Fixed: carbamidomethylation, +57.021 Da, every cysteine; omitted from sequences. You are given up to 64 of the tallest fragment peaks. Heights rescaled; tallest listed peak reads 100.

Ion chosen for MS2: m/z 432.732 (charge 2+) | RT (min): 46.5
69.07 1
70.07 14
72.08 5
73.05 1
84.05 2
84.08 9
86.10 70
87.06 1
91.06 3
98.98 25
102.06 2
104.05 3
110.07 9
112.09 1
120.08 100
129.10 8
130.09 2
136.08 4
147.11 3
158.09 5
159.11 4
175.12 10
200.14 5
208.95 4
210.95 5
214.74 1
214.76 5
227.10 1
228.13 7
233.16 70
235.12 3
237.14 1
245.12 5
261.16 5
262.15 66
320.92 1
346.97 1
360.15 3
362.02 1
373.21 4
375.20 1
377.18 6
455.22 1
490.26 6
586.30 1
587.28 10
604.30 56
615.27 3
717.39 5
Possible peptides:
#1 FLNLSDR | medium
#2 FLNLDSR | very low
These differ by one swap of neighbours.
Precursor neutral mass: 863.449 Da
Annotated peaks under the best match: immonium L/I (86.10) | immonium N (87.06) | immonium R-NH3 (112.09) | immonium F (120.08) | y1-NH3 (158.09) | y1 (175.12) | int LN-CO (200.14) | int LN (228.13) | a2 (233.16) | b2 (261.16) | y3-NH3 (360.15) | b3 (375.20) | y3 (377.18) | y4 (490.26) | y5-NH3 (587.28) | y5 (604.30) | y6 (717.39)

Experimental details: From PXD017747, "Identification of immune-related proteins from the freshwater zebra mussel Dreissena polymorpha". Sample species: Dreissena polymorpha. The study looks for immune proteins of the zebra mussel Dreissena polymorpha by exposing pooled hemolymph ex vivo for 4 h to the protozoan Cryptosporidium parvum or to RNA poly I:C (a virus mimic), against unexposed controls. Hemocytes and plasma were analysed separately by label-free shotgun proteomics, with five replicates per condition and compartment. Peptides were produced with trypsin as the protease. MS/MS acquired on Q Exactive HF.